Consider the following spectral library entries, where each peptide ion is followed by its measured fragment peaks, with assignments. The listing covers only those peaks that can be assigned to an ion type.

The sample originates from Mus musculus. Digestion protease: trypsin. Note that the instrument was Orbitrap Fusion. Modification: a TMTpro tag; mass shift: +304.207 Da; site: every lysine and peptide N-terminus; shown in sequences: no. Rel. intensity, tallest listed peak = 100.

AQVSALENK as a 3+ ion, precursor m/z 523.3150
• 157.134; 6 <internal AL-CO>
• 185.129; 3 <internal AL>
• 215.139; 6 <internal LE-CO>
• 243.134; 9 <internal LE>
• 305.215; 32 <intact tag>
• 348.257; 5 <a1>
• 376.252; 45 <b1>
• 451.321; 36 <y1>
• 476.316; 4 <a2>
• 504.312; 100 <b2>
• 548.339; 6 <y2-NH3>
• 565.364; 50 <y2>
• 575.382; 7 <a3>
• 603.380; 28 <b3>
• 672.402; 38 <b4-H2O>
• 676.396; 9 <y3-H2O>
• 677.379; 7 <y3-NH3>
• 690.412; 40 <b4>
• 694.407; 26 <y3>
• 733.453; 10 <a5>
• 743.438; 15 <b5-H2O>
• 761.450; 42 <b5>
• 807.490; 7 <y4>
• 874.534; 7 <b6>
Confidence: 0.99

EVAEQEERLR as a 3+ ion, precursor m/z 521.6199
• 175.120; 100 <y1>
• 222.657; 21 <y3²⁺>
• 287.178; 61 <y4²⁺>
• 288.204; 47 <y2>
• 407.215; 18 <y6-NH3²⁺>
• 415.729; 36 <y6²⁺>
• 427.279; 36 <y3-NH3>
• 434.259; 88 <b1>
• 444.306; 18 <y3>
• 515.770; 14 <y8²⁺>
• 533.328; 88 <b2>
• 556.322; 42 <y4-NH3>
• 565.304; 69 <y9²⁺>
• 573.350; 20 <y4>
• 604.364; 73 <b3>
• 638.331; 24 <b8²⁺>
• 685.366; 35 <y5-NH3>
• 733.406; 26 <b4>
• 813.423; 42 <y6-NH3>
• 942.467; 36 <y7-NH3>
• 1013.505; 84 <y8-NH3>
• 1030.533; 24 <y8>
• 1112.571; 53 <y9-NH3>
• 1129.601; 25 <y9>
Confidence: 0.99

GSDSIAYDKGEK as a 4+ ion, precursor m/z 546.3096
• 136.076; 45 <Imm-Y>
• 207.113; 12 <internal AY-CO>
• 235.109; 4 <internal AY>
• 251.103; 2 <internal YD-CO>
• 279.099; 6 <internal YD>
• 281.681; 4 <y2-H2O²⁺>
• 305.215; 24 <intact tag>
• 362.237; 5 <b1>
• 449.269; 7 <b2>
• 451.322; 30 <y1>
• 490.332; 3 <internal KG>
• 535.349; 19 <y4²⁺>
• 548.338; 9 <internal DK>
• 564.297; 48 <b3>
• 580.365; 7 <y2>
• 592.863; 13 <y5²⁺>
• 619.375; 3 <y3-H2O>
• 623.335; 13 <a4>
• 633.318; 43 <b4-H2O>
• 637.386; 26 <y3>
• 651.329; 100 <b4>
• 674.394; 18 <y6²⁺>
• 709.913; 15 <y7²⁺>
• 734.404; 3 <internal DKGE>
• 736.418; 13 <a5>
• 746.402; 2 <b5-H2O>
• 764.414; 27 <b5>
• 782.440; 3 <internal AYDK>
• 807.453; 2 <a6>
• 835.451; 21 <b6>
Confidence: 0.99

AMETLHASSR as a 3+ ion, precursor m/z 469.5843
• 110.072; 87 <Imm-H>
• 158.093; 8 <y1-NH3>
• 175.119; 33 <y1>
• 181.109; 13 <internal HA-CO>
• 209.104; 37 <internal HA>
• 245.125; 12 <y2-NH3>
• 251.151; 8 <internal LH>
• 262.152; 7 <y2>
• 279.144; 37 <y5²⁺>
• 305.216; 29 <intact tag>
• 349.184; 28 <y3>
• 376.253; 59 <b1>
• 420.222; 100 <y4>
• 479.299; 10 <a2>
• 507.294; 63 <b2>
• 539.272; 9 <y5-H2O>
• 557.281; 74 <y5>
• 608.341; 10 <a3>
• 636.337; 44 <b3>
• 670.366; 23 <y6>
• 719.374; 22 <b4-H2O>
• 737.386; 36 <b4>
• 771.413; 10 <y7>
• 850.472; 9 <b5>
• 900.456; 13 <y8>
• 1031.497; 14 <y9>
Confidence: 0.99